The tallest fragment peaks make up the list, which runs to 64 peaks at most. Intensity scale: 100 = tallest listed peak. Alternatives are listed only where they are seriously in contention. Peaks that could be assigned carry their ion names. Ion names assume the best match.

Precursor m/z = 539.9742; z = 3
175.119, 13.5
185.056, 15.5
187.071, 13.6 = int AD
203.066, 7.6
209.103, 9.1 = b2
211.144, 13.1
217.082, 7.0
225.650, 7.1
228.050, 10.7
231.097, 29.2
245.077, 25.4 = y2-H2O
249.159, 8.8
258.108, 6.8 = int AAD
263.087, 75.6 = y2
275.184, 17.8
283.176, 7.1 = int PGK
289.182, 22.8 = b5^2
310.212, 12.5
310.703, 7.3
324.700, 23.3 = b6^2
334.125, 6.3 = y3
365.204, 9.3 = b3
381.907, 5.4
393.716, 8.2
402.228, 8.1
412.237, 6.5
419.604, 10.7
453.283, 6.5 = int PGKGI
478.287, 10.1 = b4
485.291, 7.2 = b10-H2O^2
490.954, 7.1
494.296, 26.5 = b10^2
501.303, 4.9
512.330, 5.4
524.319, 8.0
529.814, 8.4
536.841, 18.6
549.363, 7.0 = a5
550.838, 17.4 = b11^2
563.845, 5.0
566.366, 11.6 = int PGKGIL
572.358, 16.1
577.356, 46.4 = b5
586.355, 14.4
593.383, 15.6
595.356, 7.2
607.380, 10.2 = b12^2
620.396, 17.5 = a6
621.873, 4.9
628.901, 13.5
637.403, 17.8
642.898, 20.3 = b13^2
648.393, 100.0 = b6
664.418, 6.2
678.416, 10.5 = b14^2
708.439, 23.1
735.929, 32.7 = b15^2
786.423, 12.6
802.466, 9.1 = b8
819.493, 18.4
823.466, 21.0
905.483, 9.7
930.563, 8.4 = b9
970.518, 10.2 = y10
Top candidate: AHRIVAPGKGILAADE
Chance of being right: 0.99
Not ruled out: none close
Modifications: none
Calculated monoisotopic mass: 1616.8998 Da
Cleavages seen: 13 of 15
Order not fixed by the main ion series: A1-H2, P7-G8

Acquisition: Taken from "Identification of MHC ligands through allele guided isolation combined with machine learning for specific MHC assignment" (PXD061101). This sample is of Homo sapiens origin. Conditions of this sample: strain: LP-1; material: cell line MHC class I immunopeptides; extract: 35% acetonitrile C18 elution. The samples were not digested with a protease. Fragmentation: HCD; instrument: Q Exactive.